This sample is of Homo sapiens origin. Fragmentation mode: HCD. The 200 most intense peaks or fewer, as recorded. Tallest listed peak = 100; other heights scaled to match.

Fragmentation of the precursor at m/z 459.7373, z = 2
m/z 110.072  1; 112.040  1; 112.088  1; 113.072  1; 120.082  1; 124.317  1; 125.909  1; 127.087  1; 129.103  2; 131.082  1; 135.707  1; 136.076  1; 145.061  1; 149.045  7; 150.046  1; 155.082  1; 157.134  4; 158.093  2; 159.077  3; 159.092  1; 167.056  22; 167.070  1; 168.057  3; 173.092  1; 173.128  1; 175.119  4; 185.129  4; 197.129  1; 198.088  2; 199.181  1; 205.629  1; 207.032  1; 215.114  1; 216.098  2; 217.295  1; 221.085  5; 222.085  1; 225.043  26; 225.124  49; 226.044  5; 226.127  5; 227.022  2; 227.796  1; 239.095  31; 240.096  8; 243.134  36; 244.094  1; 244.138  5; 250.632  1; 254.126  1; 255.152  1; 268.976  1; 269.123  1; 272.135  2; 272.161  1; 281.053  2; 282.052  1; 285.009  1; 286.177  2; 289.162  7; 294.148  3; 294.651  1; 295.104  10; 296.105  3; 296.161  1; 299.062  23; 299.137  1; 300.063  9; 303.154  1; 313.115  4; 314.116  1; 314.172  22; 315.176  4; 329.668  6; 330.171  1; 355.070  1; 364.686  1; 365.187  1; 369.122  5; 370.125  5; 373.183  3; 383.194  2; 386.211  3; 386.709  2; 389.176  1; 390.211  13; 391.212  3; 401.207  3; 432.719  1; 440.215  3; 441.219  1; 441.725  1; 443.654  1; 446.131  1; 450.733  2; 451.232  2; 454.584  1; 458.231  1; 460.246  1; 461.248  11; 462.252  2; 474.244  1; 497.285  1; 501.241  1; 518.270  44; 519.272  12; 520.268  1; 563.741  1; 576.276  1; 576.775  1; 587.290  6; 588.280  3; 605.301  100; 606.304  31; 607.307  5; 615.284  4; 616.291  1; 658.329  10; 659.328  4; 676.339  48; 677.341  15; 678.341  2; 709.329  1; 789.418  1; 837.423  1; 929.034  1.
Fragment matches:
| m/z | ion |
|---|---|
| 175.119 | y1 |
| 289.162 | y3 |
| 390.211 | y4 |
| 518.270 | y6 |
| 605.301 | y7 |
| 303.154 | y7++ |
| 676.339 | y8 |
| 789.418 | y9 |
| 243.134 | b2 |
| 314.172 | b3 |
| 401.207 | b4 |
| 158.093 | y1-NH3 |
| 215.114 | y2-NH3 |
| 272.135 | y3-NH3 |
| 373.183 | y4-NH3 |
| 501.241 | y6-NH3 |
| 250.632 | y6-H2O++ |
| 587.290 | y7-H2O |
| 588.280 | y7-NH3 |
| 294.148 | y7-H2O++ |
| 658.329 | y8-H2O |
| 329.668 | y8-H2O++ |
| 386.211 | y9-H2O++ |
| 225.124 | b2-H2O |
| 296.161 | b3-H2O |
| 383.194 | b4-H2O |
| 440.215 | b5-H2O |
| 286.177 | a3 |
| 450.733 | precursor-H2O++ |
| 131.082 | internal AS-CO |
| 145.061 | internal SG |
| 155.082 | internal AT-H2O |
| 157.134 | internal LA-CO |
| 159.077 | internal AS |
| 173.092 | internal AT |
| 185.129 | internal LA |
| 198.088 | internal ASG-H2O |
| 216.098 | internal ASG |
| 272.161 | internal LAS |
| 112.088 | imm. R-NH3 |
| 226.127 | b2-H2O isotope |
| 244.138 | b2 isotope |
| 294.651 | y7-H2O++ isotope |
| 315.176 | b3 isotope |
| 330.171 | y8-H2O++ isotope |
| 386.709 | y9-H2O++ isotope |
| 391.212 | y4 isotope |
| 441.219 | b5-H2O isotope |
| 451.232 | precursor-H2O++ isotope |
| 519.272 | y6 isotope |
| 606.304 | y7 isotope |
| 607.307 | y7 2nd isotope |
| 659.328 | y8-H2O isotope |
| 677.341 | y8 isotope |
| 678.341 | y8 2nd isotope |
Peptide: (ac)-SLASGATGGR
Certainty: high
Elemental formula: C36H63N13O15; Precursor mass error: +3.7 ppm; Protein: Protein arginine N-methyltransferase 3 (PRMT3, O60678); Residues: 3-12; Species: Homo sapiens; Precursor neutral mass: 917.460 Da